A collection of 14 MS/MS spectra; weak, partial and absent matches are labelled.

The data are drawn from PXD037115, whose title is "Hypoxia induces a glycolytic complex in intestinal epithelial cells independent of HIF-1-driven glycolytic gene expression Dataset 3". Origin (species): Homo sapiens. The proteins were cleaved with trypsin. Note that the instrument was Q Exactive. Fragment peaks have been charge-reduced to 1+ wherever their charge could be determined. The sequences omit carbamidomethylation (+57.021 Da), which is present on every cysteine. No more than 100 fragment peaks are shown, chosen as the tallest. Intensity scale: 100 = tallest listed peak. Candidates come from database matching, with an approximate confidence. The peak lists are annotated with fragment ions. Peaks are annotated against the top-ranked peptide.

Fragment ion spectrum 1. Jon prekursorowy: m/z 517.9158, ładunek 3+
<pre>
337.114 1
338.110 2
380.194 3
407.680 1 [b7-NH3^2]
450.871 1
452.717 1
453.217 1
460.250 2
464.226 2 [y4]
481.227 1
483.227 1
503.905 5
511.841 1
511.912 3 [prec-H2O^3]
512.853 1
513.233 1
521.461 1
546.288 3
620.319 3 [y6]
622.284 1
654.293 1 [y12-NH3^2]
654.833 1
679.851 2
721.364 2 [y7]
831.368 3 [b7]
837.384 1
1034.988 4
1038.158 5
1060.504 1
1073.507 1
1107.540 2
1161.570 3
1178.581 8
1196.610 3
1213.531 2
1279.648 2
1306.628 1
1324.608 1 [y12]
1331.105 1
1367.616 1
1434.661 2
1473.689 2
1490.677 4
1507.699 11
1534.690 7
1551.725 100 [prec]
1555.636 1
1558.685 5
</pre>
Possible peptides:
#1 NLLHVTDTGVGMTR plus a potassium ion in place of a proton (+37.956 Da), site not determined (40%)

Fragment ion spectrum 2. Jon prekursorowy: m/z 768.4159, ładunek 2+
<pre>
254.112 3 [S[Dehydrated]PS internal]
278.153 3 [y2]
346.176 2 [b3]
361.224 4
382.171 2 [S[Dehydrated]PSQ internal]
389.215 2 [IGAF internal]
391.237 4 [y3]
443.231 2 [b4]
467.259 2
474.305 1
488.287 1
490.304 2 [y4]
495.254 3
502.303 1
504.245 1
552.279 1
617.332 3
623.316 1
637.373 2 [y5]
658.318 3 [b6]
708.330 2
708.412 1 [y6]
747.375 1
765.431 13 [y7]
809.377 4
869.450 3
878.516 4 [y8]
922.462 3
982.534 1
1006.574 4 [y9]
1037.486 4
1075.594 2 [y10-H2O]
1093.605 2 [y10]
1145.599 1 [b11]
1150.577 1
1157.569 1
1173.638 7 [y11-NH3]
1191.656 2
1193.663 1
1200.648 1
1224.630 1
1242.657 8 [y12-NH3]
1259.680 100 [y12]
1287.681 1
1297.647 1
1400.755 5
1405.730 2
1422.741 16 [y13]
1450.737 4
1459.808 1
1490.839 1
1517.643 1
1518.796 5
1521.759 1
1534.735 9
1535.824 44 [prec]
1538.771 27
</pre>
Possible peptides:
#1 LYS[Dehydrated]PSQIGAFVLMK (85%)

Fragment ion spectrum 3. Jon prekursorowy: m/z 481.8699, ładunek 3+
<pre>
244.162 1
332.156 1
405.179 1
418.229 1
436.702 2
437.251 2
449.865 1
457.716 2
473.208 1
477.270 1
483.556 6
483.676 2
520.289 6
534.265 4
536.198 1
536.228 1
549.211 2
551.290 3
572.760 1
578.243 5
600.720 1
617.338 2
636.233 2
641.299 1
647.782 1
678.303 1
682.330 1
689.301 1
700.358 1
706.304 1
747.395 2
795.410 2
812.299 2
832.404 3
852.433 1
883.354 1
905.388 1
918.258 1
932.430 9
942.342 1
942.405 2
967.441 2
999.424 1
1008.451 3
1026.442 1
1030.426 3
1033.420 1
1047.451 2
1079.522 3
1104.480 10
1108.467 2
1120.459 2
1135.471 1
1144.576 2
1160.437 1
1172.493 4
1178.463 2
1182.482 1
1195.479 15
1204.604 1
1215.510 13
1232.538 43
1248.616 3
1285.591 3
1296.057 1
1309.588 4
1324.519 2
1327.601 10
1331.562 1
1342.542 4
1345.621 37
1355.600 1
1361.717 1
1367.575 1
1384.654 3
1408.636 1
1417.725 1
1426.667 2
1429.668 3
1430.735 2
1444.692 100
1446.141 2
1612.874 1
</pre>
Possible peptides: no confident match

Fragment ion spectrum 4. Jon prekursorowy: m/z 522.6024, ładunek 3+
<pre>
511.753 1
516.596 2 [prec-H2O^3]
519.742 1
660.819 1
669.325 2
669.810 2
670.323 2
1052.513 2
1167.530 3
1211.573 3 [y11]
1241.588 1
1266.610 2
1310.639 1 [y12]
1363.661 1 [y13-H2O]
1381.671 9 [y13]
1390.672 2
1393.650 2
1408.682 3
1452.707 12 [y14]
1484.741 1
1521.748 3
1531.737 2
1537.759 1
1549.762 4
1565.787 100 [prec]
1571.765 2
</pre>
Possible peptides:
#1 LAAVDATVNQVLASR and a calcium ion in place of two protons (+37.947 Da), position not fixed by the fragments (40%)

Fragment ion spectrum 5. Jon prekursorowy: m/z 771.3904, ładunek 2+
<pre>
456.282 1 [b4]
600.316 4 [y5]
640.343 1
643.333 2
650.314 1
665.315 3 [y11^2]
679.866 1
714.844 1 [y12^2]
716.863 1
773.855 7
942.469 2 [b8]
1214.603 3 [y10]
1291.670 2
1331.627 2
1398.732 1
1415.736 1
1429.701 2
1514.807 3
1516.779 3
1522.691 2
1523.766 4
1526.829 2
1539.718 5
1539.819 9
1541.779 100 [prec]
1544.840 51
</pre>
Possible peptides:
#1 IVDKDFSHPQMPK (90%)

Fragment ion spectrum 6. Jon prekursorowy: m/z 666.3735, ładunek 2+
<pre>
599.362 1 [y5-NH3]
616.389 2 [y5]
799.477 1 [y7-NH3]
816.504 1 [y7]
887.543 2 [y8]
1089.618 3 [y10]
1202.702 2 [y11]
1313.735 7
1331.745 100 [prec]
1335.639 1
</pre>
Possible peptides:
#1 EIAMATVTALRR (90%)

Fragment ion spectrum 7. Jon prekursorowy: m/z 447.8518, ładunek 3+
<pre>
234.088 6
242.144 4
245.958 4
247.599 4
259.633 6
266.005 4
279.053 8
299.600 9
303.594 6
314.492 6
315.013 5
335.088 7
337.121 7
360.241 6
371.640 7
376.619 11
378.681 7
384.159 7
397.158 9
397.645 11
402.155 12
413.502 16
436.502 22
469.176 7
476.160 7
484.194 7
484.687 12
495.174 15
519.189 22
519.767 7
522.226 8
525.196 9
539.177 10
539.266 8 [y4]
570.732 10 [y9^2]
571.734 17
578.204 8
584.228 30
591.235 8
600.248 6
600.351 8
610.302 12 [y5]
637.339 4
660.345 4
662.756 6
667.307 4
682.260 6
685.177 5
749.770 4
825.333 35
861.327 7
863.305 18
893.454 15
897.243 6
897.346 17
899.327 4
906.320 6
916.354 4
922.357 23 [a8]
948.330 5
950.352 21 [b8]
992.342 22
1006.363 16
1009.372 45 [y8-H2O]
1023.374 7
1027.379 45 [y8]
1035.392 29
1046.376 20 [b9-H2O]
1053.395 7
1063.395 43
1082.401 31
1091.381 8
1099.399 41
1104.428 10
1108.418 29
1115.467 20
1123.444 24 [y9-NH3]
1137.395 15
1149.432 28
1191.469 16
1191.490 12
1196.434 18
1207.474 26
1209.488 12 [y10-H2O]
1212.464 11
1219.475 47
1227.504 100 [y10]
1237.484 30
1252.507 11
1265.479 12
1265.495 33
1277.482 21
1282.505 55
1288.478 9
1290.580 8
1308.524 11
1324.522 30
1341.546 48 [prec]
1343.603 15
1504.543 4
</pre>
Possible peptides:
#1 NSLESYAFNMK + a calcium ion in place of two protons (+37.947 Da) (site open) (90%)

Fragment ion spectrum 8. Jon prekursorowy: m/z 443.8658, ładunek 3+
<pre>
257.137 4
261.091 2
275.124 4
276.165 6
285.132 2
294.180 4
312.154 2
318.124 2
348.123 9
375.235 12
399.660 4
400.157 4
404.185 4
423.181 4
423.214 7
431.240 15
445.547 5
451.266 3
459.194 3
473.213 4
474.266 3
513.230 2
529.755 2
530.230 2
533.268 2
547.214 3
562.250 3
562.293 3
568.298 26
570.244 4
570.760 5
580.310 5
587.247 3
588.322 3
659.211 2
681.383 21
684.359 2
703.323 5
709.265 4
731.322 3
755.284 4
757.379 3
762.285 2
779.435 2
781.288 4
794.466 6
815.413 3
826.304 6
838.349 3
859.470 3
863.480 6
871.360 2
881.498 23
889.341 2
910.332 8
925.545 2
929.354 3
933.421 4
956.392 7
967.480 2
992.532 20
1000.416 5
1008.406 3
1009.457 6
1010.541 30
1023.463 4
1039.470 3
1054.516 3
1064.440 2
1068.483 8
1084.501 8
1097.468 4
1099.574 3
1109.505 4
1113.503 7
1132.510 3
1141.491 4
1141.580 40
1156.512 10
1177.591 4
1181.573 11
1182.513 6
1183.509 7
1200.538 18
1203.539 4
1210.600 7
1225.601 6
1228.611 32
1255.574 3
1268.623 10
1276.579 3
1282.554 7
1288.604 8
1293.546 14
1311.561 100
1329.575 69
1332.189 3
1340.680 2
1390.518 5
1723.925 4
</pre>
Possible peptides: no reliable match

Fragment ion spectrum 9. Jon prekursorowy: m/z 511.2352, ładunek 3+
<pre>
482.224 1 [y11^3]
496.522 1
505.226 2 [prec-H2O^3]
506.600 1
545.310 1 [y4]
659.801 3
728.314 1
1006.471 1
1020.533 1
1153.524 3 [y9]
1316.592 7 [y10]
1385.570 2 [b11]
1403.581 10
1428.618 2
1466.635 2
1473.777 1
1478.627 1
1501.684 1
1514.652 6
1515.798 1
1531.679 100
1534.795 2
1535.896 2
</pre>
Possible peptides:
#1 SQYEQLAEQNRK with a potassium ion in place of a proton (+37.956 Da); the site is not settled (40%)

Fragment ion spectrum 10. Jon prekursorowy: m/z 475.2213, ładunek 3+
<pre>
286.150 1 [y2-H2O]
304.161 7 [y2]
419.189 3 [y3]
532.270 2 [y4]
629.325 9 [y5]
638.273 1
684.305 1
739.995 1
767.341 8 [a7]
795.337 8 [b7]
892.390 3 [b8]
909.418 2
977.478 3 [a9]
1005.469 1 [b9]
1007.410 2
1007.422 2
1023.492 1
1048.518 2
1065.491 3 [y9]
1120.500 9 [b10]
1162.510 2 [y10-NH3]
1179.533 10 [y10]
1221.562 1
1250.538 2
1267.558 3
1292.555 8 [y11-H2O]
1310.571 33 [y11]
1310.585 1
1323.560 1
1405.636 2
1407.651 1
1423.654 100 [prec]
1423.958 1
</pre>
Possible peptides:
#1 IMNVIGEPIDER with a calcium ion in place of two protons (+37.947 Da) (unlocalised) (90%)

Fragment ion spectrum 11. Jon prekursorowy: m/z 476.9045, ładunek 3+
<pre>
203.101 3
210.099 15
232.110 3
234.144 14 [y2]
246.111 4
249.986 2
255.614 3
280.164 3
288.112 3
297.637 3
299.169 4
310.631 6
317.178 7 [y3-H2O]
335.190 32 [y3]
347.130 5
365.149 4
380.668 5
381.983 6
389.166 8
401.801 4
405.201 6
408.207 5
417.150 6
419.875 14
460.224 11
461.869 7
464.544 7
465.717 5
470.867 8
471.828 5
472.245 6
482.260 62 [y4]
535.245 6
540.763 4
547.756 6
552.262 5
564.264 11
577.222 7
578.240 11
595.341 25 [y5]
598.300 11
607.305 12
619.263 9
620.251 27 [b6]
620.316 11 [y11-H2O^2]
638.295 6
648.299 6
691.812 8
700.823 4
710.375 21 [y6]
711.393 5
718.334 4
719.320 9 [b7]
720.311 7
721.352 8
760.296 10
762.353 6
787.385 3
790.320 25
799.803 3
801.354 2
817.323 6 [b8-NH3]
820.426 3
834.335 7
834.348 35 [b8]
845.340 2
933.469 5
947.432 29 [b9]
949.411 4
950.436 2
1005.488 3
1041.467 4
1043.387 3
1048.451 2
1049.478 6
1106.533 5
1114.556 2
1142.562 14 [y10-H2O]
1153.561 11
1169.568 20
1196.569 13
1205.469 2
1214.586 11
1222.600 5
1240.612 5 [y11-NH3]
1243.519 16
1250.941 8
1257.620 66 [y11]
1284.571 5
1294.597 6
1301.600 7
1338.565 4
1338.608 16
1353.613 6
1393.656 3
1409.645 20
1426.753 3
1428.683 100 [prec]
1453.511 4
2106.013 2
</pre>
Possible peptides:
#1 GNPTVEVDLFTSK, carrying a sodium ion in place of a proton (+21.982 Da) at an undetermined site (90%)

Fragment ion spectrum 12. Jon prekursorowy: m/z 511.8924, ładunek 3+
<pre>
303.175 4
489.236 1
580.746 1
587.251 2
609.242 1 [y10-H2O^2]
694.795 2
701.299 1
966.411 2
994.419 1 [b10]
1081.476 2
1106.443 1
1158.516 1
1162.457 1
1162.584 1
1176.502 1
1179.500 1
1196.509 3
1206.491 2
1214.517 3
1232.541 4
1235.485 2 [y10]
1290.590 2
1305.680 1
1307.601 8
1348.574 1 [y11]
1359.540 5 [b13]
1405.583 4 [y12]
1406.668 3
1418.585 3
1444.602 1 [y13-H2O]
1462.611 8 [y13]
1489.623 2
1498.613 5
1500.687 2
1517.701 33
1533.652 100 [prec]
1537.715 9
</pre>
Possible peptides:
#1 AGGIETIANEYSDR and a potassium ion in place of a proton (+37.956 Da), position not fixed by the fragments (40%)

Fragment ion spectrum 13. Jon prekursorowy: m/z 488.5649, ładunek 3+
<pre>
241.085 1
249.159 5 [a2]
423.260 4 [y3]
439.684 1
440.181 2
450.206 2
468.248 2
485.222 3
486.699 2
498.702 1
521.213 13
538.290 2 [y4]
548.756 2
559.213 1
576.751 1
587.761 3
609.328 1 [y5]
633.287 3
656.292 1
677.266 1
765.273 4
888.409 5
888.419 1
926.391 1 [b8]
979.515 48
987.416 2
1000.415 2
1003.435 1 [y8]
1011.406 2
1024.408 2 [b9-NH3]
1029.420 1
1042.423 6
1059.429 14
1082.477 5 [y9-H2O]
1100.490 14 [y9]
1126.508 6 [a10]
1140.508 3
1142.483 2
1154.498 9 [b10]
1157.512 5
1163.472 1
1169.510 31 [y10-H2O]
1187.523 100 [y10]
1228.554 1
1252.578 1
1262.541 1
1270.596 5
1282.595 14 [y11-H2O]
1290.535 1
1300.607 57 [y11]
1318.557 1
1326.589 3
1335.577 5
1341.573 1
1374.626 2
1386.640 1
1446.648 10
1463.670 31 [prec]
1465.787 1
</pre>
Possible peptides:
#1 YISPDQLADLYK, carrying a potassium ion in place of a proton (+37.956 Da) at an undetermined site (90%)

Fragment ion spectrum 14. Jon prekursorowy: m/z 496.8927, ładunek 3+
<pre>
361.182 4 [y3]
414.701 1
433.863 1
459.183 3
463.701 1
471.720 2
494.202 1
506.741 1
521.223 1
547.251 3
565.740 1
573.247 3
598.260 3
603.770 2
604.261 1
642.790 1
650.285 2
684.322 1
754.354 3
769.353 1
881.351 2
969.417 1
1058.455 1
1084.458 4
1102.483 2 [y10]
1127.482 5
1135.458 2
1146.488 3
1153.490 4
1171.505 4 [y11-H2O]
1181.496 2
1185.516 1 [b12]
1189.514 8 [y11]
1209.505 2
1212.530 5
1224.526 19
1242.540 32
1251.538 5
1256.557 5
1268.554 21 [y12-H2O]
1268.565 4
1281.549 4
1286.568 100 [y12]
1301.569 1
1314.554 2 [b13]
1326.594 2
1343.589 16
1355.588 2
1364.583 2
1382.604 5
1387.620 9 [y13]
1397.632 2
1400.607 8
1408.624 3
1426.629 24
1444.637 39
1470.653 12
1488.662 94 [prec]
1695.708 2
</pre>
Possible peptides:
#1 TTPSVVAFTADGER with a calcium ion in place of two protons (+37.947 Da) (unlocalised) (90%)